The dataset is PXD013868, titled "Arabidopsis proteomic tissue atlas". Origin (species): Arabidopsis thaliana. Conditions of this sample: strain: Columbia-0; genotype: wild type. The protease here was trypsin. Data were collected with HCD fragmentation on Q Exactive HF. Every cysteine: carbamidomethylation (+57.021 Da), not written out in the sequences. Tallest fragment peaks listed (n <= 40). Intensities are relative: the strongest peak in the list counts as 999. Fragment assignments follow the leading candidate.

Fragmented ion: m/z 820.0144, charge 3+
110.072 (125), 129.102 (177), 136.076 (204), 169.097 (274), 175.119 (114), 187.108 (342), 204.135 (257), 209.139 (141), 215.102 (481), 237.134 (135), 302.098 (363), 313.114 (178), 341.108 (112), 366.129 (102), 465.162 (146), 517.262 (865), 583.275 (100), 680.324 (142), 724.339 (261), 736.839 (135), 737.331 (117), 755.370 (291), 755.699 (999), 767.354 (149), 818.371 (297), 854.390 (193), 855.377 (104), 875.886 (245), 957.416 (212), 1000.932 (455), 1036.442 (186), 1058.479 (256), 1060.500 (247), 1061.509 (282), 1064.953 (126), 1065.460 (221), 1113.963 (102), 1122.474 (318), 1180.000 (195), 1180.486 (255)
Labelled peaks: y2 +GK 204.135, y5 +PSE 517.262, y6 +Y 680.324, y7 +S 767.354, y8 +S 854.390, y10 +GF 1058.479, y14(2+) 736.839, y15(2+) +Y 818.371, y16(2+) +D 875.886, y17(2+) +Y 957.416, y18(2+) +S 1000.932, y19(2+) +A 1036.442, y20(2+) +G 1064.953, y21(2+) +N(+0.98) 1122.474, y22(2+) +D 1180.000, b2 +VD 215.102, y1-H2O 129.102, y21-NH3(2+) 1113.963, a2 187.108, int. SYD 366.129, imm Y 136.076, y20(2+) isotope 1065.460
Ranking:
- VDN(+0.98)GASYDYGDNKGFSSYPSEGK [95%]
Modifications: deamidation on N3; Chemical formula: C106H148N26O42; Theoretical neutral mass: 2457.0244 Da; Explained intensity: 57%; Bond coverage: 15 of 22; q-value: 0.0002; Measured neutral mass: 2457.021 Da; Order not shown by the fragments: G10-K13, G14-F15, P19-E21, G22-K23